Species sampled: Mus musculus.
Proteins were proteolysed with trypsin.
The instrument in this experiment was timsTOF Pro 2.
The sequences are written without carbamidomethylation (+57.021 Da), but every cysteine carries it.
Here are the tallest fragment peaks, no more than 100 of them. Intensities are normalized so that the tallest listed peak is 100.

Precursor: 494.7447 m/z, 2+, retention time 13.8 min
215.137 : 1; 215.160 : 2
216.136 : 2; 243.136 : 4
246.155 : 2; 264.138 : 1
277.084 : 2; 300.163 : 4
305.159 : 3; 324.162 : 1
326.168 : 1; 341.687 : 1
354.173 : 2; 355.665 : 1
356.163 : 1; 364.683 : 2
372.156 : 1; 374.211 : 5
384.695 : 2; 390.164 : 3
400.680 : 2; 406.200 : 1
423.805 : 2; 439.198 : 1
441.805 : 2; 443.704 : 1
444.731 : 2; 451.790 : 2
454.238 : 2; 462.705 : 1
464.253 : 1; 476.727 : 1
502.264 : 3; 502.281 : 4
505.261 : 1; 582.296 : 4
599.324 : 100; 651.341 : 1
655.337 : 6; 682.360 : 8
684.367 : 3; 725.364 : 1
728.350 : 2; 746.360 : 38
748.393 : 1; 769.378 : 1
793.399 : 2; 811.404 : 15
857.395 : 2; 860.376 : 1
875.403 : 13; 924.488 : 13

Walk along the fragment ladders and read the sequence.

The precursor sits at m/z 494.7447 with charge 2+, so the neutral mass is 987.475 Da.

y series, read from the C-terminus, beginning at water plus a proton (19.018):
y2 246.155: +227.137 = a gap consistent with A + R, or L/I + N, or Q + V
y3 374.211: +128.056 = Q
y4 502.281: +128.070 = Q
y5 599.324: +97.043 = P
y6 746.360: +147.036 = M(+15.99)
y7 875.403: +129.043 = E
Spacing between the final y ion and MH+: 113.08 = L/I

b ladder (N-terminus first), start = proton (1.007):
b2 243.136: +242.129 = a gap consistent with E + L/I, or K + N
b3 390.164: +147.028 = M(+15.99)

That gives LEM[Oxidation]PQQ(227.137 Da); these steps do not settle the rest. Read L as L or I.

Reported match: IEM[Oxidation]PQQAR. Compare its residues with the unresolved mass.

AR weighs 227.138, for the gap of 227.137.
Whole peptide: calculated 987.481 Da, measured 987.475.

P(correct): 99%
Marked peaks: a2 at 215.14 | b2 at 243.14 | y2 at 246.16 | internal-EM[Oxidation] at 277.08 | y5++ at 300.16 | b3-CH4SO at 326.17 | internal-PQQ at 354.17 | b3-H2O at 372.16 | y3 at 374.21 | b3 at 390.16 | y4 at 502.28 | y5-NH3 at 582.30 | y5 at 599.32 | y6-CH4SO at 682.36 | y6 at 746.36 | y7-CH4SO at 811.40 | y7-H2O at 857.40 | y7 at 875.40